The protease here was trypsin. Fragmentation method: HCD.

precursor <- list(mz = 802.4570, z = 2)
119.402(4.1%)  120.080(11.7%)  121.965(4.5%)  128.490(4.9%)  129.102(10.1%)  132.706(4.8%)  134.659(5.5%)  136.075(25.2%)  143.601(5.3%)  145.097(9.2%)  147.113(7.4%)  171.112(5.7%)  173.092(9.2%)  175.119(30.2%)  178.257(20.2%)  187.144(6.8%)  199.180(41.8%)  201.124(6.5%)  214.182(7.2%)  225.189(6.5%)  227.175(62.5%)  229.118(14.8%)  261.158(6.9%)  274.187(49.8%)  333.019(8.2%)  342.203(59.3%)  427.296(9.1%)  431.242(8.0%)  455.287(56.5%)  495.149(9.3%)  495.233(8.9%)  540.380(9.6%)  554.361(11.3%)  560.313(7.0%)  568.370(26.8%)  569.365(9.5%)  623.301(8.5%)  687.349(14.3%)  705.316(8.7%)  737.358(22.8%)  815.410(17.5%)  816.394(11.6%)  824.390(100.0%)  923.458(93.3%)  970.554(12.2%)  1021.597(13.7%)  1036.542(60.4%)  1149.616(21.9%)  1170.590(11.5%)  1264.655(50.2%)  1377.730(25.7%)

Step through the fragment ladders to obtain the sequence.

Since the precursor at m/z 802.4570 has charge 2+, its neutral mass is 1602.899 Da.

y series, C-terminal residue first, counted from water plus a proton (19.018):
y1 175.119: +156.101 = R
y2 274.187: +99.068 = V
y ion 737.358: +463.171 = a gap, left open
y ion 824.390: +87.032 = S
y ion 923.458: +99.068 = V
y ion 1036.542: +113.084 = L/I
y ion 1149.616: +113.074 = L/I
y ion 1264.655: +115.039 = D
y ion 1377.730: +113.075 = L/I
How far from the last y ion to MH+? 226.18 = perhaps L/I + L/I

With a proton (1.007) as the starting point, the b ladder from the N-terminus reads:
b2 227.175: +226.168 = perhaps L/I + L/I
b4 455.287: +228.112 = a gap consistent with D + L/I, or E + V, or M + P
b5 568.370: +113.083 = L/I

Result: [226.168]LDLLVS[463.171]VR, incomplete where a mass is shown. L is written for L/I.

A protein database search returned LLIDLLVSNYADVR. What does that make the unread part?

226.168 = LL (calculated 226.168)
463.171 = NYAD (calculated 463.170)
The peptide's calculated mass is 1602.898 Da.

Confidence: 99%
Peak identities: 175.12: y1 | 274.19: y2 | 737.36: y6 | 824.39: y7 | 923.46: y8 | 1036.54: y9 | 1149.62: y10 | 1264.66: y11 | 1377.73: y12 | 227.18: b2 | 455.29: b4 | 568.37: b5 | 199.18: a2 | 201.12: int(ID-CO) | 229.12: int(ID) | 342.20: int(LID) | 136.08: Y immonium